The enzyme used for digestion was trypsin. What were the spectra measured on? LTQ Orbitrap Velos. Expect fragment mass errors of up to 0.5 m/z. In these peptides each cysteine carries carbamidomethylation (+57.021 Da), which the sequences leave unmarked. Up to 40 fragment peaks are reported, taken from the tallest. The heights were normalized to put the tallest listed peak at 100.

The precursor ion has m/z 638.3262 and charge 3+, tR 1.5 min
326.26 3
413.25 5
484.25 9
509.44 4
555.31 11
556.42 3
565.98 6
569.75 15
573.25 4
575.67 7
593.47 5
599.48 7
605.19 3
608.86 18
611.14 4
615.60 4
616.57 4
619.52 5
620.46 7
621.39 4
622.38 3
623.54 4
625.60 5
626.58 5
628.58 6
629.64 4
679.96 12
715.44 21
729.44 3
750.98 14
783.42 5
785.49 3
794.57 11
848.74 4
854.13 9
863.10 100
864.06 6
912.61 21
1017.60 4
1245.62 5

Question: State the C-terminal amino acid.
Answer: It is alanine (A).

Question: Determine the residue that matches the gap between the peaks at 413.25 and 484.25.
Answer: Difference 71.00, in line with alanine (A) (residue mass 71.04).

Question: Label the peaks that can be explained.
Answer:
863.10	b16²⁺
912.61	b17²⁺
715.44	b13²⁺
750.98	b14²⁺
679.96	b12²⁺
794.57	b15²⁺
555.31	y6
854.13	b16-H2O²⁺
484.25	y5
565.98	b10²⁺
783.42	y8
413.25	y4
1245.62	b11
509.44	b9²⁺
623.54	b11²⁺
1017.60	b9
556.42	y6 M+1
326.26	y3
785.49	b15-H2O²⁺

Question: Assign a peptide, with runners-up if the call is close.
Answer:
  LLNSEEM[+15.9949]ALLDIAASHVA (99%)

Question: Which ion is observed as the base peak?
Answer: Peak m/z 863.10 -> b16²⁺: the first 16 residues (LLNSEEMALLDIAASH), charge 2+.

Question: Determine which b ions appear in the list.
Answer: b9, b10, b11, b12, b13, b14, b15, b16 and b17.